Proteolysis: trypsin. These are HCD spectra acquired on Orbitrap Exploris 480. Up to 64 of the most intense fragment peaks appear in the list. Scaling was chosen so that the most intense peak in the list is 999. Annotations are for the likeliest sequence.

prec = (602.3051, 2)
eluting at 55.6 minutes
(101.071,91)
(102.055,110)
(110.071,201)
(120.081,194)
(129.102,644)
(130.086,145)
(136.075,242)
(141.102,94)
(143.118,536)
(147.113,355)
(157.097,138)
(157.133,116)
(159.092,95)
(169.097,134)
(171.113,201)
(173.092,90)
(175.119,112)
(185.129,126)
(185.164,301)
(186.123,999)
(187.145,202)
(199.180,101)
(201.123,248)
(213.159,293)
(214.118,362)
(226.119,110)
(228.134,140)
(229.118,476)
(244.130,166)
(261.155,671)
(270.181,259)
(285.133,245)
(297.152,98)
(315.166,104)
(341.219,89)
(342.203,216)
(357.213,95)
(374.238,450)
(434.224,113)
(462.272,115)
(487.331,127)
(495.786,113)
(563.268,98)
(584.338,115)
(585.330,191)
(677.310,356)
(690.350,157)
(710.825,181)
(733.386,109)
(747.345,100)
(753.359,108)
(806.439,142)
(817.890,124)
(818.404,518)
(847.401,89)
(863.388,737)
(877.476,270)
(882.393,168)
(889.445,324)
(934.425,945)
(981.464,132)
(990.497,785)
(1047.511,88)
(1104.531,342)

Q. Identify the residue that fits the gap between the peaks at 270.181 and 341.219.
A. The step is 71.038; alanine (A) has residue mass 71.037 and matches it.

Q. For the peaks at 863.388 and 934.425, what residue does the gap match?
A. A gap of 71.037 fits alanine (A), residue mass 71.037.

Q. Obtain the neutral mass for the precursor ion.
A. By the relation M = (m/z − 1.00728) × 2, M is 1202.596 Da.

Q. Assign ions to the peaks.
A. y(8) at 934.425 | y(7) at 863.388 | a(2) at 129.102 | y(6) at 677.310 | y(1) at 147.113 | y(10) at 1104.531 | b(3) at 270.181 | y(1)-NH3 at 130.086 | b(2) at 157.097 | y(4) at 434.224 | immonium E at 102.055 | b(7)-NH3 at 753.359 | y(5) at 563.268 | immonium W at 159.092 | b(4) at 341.219 | y(9) at 1047.511

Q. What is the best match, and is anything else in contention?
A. VGIAWNESAEK
Chance of being right: 0.99

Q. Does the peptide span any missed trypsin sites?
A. No site was missed.

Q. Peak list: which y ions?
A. y1, y4, y5, y6, y7, y8, y9 and y10.